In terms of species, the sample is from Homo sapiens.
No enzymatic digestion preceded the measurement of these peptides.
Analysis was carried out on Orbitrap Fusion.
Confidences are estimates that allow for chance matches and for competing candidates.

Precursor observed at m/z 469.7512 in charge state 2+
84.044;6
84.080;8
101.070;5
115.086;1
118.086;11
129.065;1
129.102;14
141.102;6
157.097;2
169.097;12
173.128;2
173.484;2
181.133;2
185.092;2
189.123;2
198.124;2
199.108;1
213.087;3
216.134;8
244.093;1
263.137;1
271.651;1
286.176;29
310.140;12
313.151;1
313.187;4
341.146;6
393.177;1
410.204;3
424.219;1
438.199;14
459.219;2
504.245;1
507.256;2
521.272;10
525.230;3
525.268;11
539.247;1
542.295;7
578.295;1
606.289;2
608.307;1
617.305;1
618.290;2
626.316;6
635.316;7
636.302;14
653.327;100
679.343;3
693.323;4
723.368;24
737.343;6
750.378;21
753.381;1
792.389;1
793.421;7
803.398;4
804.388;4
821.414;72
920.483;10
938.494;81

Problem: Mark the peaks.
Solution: b6 = 653.327; parent = 938.494; b8 = 821.414; y3 = 286.176; y7 = 723.368; b7 = 750.378; b6-NH3 = 636.302; internal-PPDQ = 438.199; internal-PA = 169.097; internal-PPD = 310.140; b5 = 525.268; y1 = 118.086; imm. K-NH3 = 84.080; b2 = 216.134; b6-H2O = 635.316; a8 = 793.421; internal-PDQ = 341.146; y6 = 626.316; internal-PA-CO = 141.102; imm. Q-NH3 = 84.044; imm. Q = 101.070; b8-H2O = 803.398; b8-NH3 = 804.388; b3 = 313.187; internal-PD = 213.087; b2-H2O = 198.124; internal-PPDQPA = 606.289; y2 = 189.123; internal-SP = 185.092; internal-SP-CO = 157.097; b5-H2O = 507.256; b5++ = 263.137; y6-H2O = 608.307; b2-NH3 = 199.108; y8-H2O = 792.389; internal-DQ = 244.093

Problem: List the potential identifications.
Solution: KSPPDQPAV (confidence 99%)

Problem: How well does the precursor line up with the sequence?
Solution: +1.0 ppm, based on a calculated m/z of 469.7507.

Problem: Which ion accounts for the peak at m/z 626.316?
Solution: m/z 626.316: y6, the last 6 residues (PDQPAV), charge 1+.

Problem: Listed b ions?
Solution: b2, b3, b5, b6, b7 and b8.

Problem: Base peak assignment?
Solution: The annotation at m/z 653.327 is b6, which stands for the first 6 residues (KSPPDQ), charge 1+.